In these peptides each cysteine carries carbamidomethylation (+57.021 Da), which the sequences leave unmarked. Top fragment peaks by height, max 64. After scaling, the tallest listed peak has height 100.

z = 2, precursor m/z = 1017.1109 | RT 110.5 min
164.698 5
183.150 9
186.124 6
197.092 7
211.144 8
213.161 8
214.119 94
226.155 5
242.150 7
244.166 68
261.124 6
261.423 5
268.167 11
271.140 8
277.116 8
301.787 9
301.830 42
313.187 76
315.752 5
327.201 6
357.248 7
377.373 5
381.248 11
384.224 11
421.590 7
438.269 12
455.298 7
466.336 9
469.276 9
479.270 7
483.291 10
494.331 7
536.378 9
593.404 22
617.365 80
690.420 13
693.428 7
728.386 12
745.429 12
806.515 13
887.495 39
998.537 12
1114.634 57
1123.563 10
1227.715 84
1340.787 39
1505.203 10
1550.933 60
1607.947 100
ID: VNVLGPLLLVQAAQPYLPK
Confidence: secure
Runners-up: nothing close
Mods: none; Molecular formula: C97H161N23O24; Calculated mass: 2032.2085 Da; Bonds covered: 12 of 18; Protein: Ketoreductase domain-containing protein (SMACR_05535, A0A8S8ZXI2); Position in protein: 125-143; Taxon: Sordaria macrospora; Precursor neutral mass: 2032.207 Da; Stretches of unproven order: V1-N2, P6-L7, V10-Q11, P15-Y16, P18-K19
Ions assigned: 1607.947 [y15], 214.119 [b2], 1227.715 [y11], 617.365 [y5], 313.187 [b3], 244.166 [y2], 1550.933 [y14], 1114.634 [y10], 1340.787 [y12], 887.495 [y8], 806.515 [b8], 998.537 [y9-NH3], 745.429 [y6], 728.386 [y6-NH3], 384.224 [internal NVLG], 268.167 [internal LGP], 381.248 [internal LGPL], 483.291 [b5], 183.150 [internal PL-CO], 536.378 [internal PLLLV], 211.144 [internal PL], 213.161 [internal VL], 271.140 [internal QAA], 197.092 [b2-NH3], 357.248 [y3], 455.298 [a5], 693.428 [b7], 186.124 [a2], 261.124 [internal PY], 327.201 [internal NVL], 226.155 [y2-H2O]

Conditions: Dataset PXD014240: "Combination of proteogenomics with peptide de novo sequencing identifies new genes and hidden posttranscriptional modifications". The sample is from Sordaria macrospora. Proteolysis: trypsin.